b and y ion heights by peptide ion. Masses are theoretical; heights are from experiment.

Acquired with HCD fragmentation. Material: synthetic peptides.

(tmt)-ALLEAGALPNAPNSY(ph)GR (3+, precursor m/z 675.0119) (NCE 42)
175.12 16 y1
232.14 4 y2
301.21 20 b1
387.15 10 y6++
414.29 40 b2
475.17 6 y3
527.38 39 b3
562.20 14 y4
656.42 81 b4
676.25 16 y5
727.46 26 b5
773.30 59 y6
784.48 100 b6
844.33 17 y7
855.51 66 b7
958.38 14 y8
968.60 8 b8
1055.43 29 y9

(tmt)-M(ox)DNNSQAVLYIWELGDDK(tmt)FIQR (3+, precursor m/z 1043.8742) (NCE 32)
175.12 24 y1
303.18 9 y2
377.21 8 b1
416.26 4 y3
460.80 100 y5++
492.23 9 b2
518.31 64 y6++
563.33 8 y4
604.34 8 y8++
606.28 4 b3
660.88 27 y9++
720.32 6 b4
725.40 9 y10++
807.35 5 b5
818.44 20 y11++
874.98 8 y12++
920.59 9 y5
956.51 11 y13++
1006.45 14 b7
1013.05 31 y14++
1105.51 14 b8
1207.66 20 y8
1218.60 6 b9
1449.79 10 y10
1635.87 13 y11

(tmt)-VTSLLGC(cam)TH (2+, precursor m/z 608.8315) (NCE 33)
156.08 100 y1
257.12 32 y2
329.24 11 b1
417.16 8 y3
430.29 7 b2
474.18 20 y4
517.32 11 b3
630.40 34 b4
743.49 32 b5
800.51 30 b6
888.42 11 y8
960.54 34 b7
1061.59 35 b8

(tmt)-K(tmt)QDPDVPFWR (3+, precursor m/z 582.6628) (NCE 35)
175.12 9 y1
294.22 3 b1++
358.25 3 b2++
415.76 100 b3++
521.80 24 b5++
571.33 9 b6++
605.32 6 y4
619.86 2 b7++
693.40 3 b8++
704.39 16 y5
916.47 13 y7

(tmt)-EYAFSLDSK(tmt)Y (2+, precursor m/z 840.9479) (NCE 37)
359.21 78 b1
522.28 60 b2
539.34 16 y2
593.31 78 b3
626.37 100 y3
740.38 51 b4
741.40 28 y4
827.41 43 b5
854.48 22 y5
940.50 18 b6
941.51 41 y6
1055.52 71 b7
1088.58 35 y7
1142.56 10 b8
1159.62 37 y8
1322.68 22 y9

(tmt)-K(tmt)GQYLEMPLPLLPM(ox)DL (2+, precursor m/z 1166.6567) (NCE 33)
394.16 9 y3
491.22 100 y4
587.43 5 b1
604.30 12 y5
703.40 15 b8++
759.94 84 b9++
772.51 4 b3
808.47 8 b10++
814.44 12 y7
865.01 42 b11++
921.55 11 b12++
935.57 5 b4
1024.57 1 y9
1048.66 6 b5
1177.70 19 b6
1308.74 26 b7
1405.79 3 b8
1518.88 17 b9
1729.01 4 b11
1842.10 5 b12

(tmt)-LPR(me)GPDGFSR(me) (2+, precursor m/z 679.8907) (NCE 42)
189.13 69 y1
276.17 9 y2
298.15 1 y5++
343.25 100 b1
440.27 24 b6++
468.78 3 b7++
480.26 85 y4
508.77 5 y9++
542.31 2 b8++
585.83 2 b9++
610.42 4 b3
667.45 2 b4
692.34 6 y6
749.36 19 y7
879.52 23 b6

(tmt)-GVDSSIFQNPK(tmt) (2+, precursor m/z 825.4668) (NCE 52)
287.19 65 b1
376.28 25 y1
386.26 31 b2
473.33 30 y2
501.29 100 b3
588.32 38 b4
675.35 39 b5
788.44 6 b6
935.50 1 b7

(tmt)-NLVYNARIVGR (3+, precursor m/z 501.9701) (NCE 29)
175.12 57 y1
232.14 21 y2
331.21 36 y3
336.22 14 y6++
344.21 43 b1
444.29 50 y4
457.30 93 b2
474.77 14 y8++
524.31 14 y9++
530.81 36 b7++
556.37 100 b3
580.85 21 y10++
587.35 14 b8++
636.88 14 b9++
665.40 36 b10++
719.43 21 b4

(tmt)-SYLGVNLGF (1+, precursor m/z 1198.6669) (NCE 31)
317.20 19 b1
480.27 51 b2
593.35 55 b3
650.37 98 b4
719.41 2 y7
749.44 67 b5
863.48 100 b6
882.47 1 y8
976.57 36 b7
1033.59 18 b8